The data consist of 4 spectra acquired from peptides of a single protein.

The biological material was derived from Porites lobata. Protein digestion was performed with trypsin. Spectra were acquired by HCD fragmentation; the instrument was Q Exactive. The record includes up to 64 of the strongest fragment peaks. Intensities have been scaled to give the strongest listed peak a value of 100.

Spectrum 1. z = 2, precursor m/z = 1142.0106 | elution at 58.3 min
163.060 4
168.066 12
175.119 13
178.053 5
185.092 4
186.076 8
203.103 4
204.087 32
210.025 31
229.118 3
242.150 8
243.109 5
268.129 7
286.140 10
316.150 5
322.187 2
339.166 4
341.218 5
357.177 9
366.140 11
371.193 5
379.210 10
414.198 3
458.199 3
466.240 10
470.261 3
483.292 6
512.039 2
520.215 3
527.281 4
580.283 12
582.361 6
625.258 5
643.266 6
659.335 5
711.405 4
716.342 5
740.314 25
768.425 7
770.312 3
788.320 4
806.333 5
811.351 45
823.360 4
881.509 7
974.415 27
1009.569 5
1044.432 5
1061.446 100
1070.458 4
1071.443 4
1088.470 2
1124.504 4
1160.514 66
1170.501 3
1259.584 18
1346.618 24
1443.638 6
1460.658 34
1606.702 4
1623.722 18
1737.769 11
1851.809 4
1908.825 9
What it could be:
1. TTTAGNNYNSVVSYAC[Carbamidomethyl]NSGFR 99%
Labelled peaks:
175.119,y1
185.092,b2-H2O
203.103,b2
243.109,int(AGN)
286.140,b3-H2O
322.187,y2
357.177,b4-H2O
379.210,y3
414.198,b5-H2O
466.240,y4
580.283,y5
643.266,b7-NH3
740.314,y6
806.333,b8-NH3
811.351,y7
823.360,b8
974.415,y8
1061.446,y9
1160.514,y10
1259.584,y11
1346.618,y12
1443.638,y13-NH3
1460.658,y13
1606.702,y14-NH3
1623.722,y14
1737.769,y15
1851.809,y16
1908.825,y17

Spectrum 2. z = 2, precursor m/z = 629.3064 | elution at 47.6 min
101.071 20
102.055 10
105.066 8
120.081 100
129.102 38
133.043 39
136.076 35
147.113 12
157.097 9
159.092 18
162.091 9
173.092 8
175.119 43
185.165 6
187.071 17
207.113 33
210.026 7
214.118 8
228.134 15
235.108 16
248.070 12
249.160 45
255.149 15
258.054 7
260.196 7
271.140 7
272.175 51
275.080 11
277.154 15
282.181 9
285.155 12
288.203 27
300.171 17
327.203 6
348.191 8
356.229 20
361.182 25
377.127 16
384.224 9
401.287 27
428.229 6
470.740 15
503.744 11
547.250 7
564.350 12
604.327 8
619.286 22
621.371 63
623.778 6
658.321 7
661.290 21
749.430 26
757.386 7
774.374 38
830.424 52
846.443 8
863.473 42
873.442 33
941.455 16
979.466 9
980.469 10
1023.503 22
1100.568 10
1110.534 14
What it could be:
1. FSC[Carbamidomethyl]NQGYILR 99%
Labelled peaks:
101.071,Imm-Q
120.081,Imm-F
133.043,Imm-C(cam)
136.076,Imm-Y
175.119,y1
207.113,a2
235.108,b2
288.203,y2
377.127,b3-H2O
401.287,y3
503.744,y8-NH3(2+)
564.350,y4
621.371,y5
749.430,y6
846.443,y7-NH3
863.473,y7
1023.503,y8
1110.534,y9

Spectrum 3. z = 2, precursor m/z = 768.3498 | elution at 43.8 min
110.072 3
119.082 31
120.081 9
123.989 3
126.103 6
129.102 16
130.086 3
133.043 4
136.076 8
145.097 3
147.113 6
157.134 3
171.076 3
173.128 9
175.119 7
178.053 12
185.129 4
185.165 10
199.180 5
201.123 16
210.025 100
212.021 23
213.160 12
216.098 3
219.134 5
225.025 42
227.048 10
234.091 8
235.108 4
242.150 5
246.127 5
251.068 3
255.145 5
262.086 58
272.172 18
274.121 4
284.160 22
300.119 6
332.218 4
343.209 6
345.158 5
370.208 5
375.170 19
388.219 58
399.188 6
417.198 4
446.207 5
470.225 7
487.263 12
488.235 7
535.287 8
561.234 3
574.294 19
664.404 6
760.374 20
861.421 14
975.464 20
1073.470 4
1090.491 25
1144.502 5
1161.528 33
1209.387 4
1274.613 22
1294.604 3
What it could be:
1. TC[Carbamidomethyl]LADNTWSGSAPR 99%
Labelled peaks:
133.043,Imm-C(cam)
175.119,y1
216.098,int(GSA)
234.091,a2
255.145,y2-NH3
262.086,b2
272.172,y2
343.209,y3
345.158,int(C[Carbamidomethyl]LA)
375.170,b3
446.207,b4
487.263,y5
488.235,y9(2+)
561.234,b5
574.294,y6
760.374,y7
861.421,y8
975.464,y9
1073.470,y10-NH3
1090.491,y10
1144.502,y11-NH3
1161.528,y11
1274.613,y12

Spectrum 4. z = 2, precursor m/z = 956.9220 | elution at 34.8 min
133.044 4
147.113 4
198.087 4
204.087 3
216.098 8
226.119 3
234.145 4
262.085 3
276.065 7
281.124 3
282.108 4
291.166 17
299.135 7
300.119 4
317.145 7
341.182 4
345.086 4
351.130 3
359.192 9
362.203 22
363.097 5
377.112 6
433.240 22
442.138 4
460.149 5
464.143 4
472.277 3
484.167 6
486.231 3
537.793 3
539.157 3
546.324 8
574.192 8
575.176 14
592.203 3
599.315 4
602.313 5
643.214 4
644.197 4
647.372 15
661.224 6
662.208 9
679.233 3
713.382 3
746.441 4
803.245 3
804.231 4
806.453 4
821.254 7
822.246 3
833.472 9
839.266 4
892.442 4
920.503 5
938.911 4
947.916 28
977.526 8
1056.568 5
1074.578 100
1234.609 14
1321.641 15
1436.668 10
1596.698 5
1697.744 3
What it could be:
1. QSTC[Carbamidomethyl]DSC[Carbamidomethyl]PGSSVTLAAGSK 99%
Labelled peaks:
133.044,Imm-C(cam)
147.113,y1
198.087,b2-H2O
216.098,b2
234.145,y2
262.085,int(TC[Carbamidomethyl])
276.065,int(C[Carbamidomethyl]D)
291.166,y3
299.135,b3-H2O
300.119,b3-NH3
317.145,b3
345.086,int(C[Carbamidomethyl]DS-H2O)
362.203,y4
363.097,int(C[Carbamidomethyl]DS)
377.112,int(TC[Carbamidomethyl]D)
433.240,y5
460.149,b4-NH3
464.143,int(STC[Carbamidomethyl]D)
537.793,y12(2+)
546.324,y6
574.192,b5-H2O
575.176,b5-NH3
592.203,b5
647.372,y7
661.224,b6-H2O
662.208,b6-NH3
679.233,b6
746.441,y8
821.254,b7-H2O
822.246,b7-NH3
833.472,y9
839.266,b7
920.503,y10
947.916,precursor-H2O(2+)
977.526,y11
1056.568,y12-H2O
1074.578,y12
1234.609,y13
1321.641,y14
1436.668,y15
1596.698,y16
1697.744,y17

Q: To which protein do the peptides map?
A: Sushi, von Willebrand factor type A, EGF and pentraxin domain-containing protein 1-like (PLOB_00021381, A0ABN8NLK2).